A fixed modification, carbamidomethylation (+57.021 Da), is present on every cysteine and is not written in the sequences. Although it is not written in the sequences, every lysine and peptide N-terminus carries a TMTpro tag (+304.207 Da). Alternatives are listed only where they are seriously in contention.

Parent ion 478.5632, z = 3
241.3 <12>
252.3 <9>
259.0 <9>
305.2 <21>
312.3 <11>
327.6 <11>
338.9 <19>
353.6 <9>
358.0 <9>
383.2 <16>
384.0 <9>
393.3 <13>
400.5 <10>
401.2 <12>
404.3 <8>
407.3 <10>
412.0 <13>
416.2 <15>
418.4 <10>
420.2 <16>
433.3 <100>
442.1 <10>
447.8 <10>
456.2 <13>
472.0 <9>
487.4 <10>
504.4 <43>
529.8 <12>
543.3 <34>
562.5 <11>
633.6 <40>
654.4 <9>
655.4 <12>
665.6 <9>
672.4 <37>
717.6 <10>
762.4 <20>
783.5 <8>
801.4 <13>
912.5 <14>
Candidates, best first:
#1 QAEEECAHR: high, 99%
Modified residues: only the fixed ones
Molecular formula: C51[13C]7H93N17[15N]2O21S
Monoisotopic mass: 1432.6690 Da
Matched intensity: 51%
Bonds covered: 7 of 8
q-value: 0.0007
Source protein: Deoxynucleotidyltransferase terminal-interacting protein 1 (DNTTIP1, Q9H147)
Protein positions: 151-159
Stretches of unproven order: H8-R9
Peaks accounted for: 433.3 b1+, 504.4 b2+, 633.6 b3+, 672.4 y5+, 543.3 y4+, 762.4 b4+, 383.2 y3+, 912.5 y7-H2O+, 801.4 y6+, 401.2 y6++, 312.3 y2+

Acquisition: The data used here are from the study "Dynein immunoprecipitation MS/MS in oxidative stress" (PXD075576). The sample was taken from Homo sapiens. Proteolysis: trypsin. Measured on Orbitrap Eclipse (HCD). Fragment m/z values are accurate only to about 0.5.